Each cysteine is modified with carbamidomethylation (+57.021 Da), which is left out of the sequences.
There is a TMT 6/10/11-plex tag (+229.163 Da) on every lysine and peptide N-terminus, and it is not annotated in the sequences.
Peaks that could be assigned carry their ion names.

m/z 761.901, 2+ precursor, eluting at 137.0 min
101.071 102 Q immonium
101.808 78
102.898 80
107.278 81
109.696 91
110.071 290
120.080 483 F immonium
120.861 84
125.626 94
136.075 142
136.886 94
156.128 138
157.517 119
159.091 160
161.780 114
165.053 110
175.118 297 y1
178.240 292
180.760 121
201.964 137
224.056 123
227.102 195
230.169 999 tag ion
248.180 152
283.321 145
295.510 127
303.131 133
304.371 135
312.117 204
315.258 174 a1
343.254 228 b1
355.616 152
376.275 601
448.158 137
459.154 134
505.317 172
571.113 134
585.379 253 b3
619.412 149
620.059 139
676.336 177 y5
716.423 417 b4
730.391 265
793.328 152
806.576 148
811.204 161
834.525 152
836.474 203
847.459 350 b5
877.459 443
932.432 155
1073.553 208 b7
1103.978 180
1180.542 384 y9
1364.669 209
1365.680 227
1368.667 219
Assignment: IIEMMPEFQR
Confidence: 99%
Mods: only the fixed ones | Calculated mass: 1521.7886 Da | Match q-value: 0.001 | Protein match: 5'-nucleotidase (NT5C3A, A0ABI7WGX9) | Protein's organism: Felis catus | Measured neutral mass: 1521.787 Da

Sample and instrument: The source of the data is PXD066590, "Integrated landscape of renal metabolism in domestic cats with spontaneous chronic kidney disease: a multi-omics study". The sample derives from Felis catus. The sample: material: kidney cortex. The digest was prepared with trypsin. Instrument | Orbitrap Fusion Lumos.